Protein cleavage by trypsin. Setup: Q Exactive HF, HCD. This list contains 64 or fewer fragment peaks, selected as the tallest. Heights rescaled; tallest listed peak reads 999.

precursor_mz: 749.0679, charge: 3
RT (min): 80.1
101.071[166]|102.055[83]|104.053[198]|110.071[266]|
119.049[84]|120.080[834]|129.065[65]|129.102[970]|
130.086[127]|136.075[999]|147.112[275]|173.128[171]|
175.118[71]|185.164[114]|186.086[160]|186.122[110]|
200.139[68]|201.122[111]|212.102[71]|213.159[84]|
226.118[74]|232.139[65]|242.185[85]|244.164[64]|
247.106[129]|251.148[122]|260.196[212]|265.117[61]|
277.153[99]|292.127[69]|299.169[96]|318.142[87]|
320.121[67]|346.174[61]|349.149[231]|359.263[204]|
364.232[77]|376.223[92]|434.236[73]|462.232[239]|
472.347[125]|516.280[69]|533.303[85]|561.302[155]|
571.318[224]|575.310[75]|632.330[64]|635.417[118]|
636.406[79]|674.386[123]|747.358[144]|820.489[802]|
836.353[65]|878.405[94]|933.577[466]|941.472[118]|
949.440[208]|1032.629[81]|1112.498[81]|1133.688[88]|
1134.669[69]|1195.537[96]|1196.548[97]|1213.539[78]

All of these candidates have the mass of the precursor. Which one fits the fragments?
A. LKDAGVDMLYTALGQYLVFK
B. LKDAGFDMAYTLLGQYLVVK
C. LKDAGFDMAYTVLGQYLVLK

Final answer: C, LKDAGFDMAYTVLGQYLVLK. The counts of b and y ions that match are 2 for A, 11 for B and 16 for C.

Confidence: 0.99
Assignments: 147.112 (y1), 260.196 (y2), 359.263 (y3), 472.347 (y4), 635.417 (y5), 820.489 (y7), 933.577 (y8), 1032.629 (y9), 1133.688 (y10), 242.185 (b2), 632.330 (b6), 747.358 (b7), 878.405 (b8), 949.440 (b9), 1112.498 (b10), 1213.539 (b11), 129.102 (y1-H2O), 130.086 (y1-NH3), 1195.537 (b11-H2O), 129.065 (int. AG), 173.128 (int. TV-CO), 185.164 (int. VL-CO), 186.086 (int. GQ), 201.122 (int. TV), 213.159 (int. VL), 247.106 (int. YT-H2O), 265.117 (int. YT), 277.153 (int. YL), 292.127 (int. QY), 299.169 (int. LGQ), 320.121 (int. GFD), 349.149 (int. GQY), 376.223 (int. YLV), 462.232 (int. LGQY), 101.071 (immonium Q), 104.053 (immonium M), 120.080 (immonium F), 136.075 (immonium Y), 1196.548 (b11-H2O isotope)